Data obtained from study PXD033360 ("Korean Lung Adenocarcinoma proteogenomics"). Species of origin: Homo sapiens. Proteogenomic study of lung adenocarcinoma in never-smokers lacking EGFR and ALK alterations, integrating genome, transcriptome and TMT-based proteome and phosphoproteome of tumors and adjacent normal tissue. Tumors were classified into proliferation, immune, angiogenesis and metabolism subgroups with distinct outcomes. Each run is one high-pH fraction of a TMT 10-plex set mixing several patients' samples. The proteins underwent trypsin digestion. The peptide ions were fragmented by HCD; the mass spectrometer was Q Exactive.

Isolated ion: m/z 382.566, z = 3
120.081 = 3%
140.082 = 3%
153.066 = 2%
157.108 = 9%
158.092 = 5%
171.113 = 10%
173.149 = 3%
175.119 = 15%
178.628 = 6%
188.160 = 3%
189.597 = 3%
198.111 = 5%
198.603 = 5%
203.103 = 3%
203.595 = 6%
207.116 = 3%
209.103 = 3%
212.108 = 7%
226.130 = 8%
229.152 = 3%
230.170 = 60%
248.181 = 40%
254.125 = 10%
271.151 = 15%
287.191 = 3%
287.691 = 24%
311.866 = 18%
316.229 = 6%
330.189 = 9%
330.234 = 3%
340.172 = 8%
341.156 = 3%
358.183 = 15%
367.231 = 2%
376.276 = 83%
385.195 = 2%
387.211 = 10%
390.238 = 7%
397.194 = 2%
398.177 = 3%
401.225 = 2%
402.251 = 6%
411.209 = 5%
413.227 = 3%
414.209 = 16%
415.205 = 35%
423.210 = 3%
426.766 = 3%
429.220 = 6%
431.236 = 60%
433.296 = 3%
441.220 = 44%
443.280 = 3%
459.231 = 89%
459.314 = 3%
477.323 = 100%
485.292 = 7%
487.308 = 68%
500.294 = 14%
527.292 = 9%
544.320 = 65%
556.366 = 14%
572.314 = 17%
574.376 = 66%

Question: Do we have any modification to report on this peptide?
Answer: Yes, the peptide has a TMT 6/10/11-plex tag on K8.

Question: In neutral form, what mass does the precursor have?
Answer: First m/z − 1.00728, then × 3: 1144.676 Da.

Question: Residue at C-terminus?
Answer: That is lysine (K).

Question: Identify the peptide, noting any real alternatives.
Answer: RNSTIPTK(tmt) (99%)

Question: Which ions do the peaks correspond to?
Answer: 376.276 [y1 +K(tmt)], 477.323 [y2 +T], 574.376 [y3 +P], 287.691 [y3(2+)], 271.151 [b2 +RN], 358.183 [b3 +S], 459.231 [b4 +T], 572.314 [b5 +I], 459.314 [y2-H2O], 556.366 [y3-H2O], 254.125 [b2-NH3], 340.172 [b3-H2O], 341.156 [b3-NH3], 441.220 [b4-H2O], 330.189 [a3], 431.236 [a4], 544.320 [a5], 230.170 [intact tag]

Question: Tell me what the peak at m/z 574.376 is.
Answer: mz=574.376; ion=y3; description=the last 3 residues (PTK), charge 1+

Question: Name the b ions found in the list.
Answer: b2, b3, b4 and b5.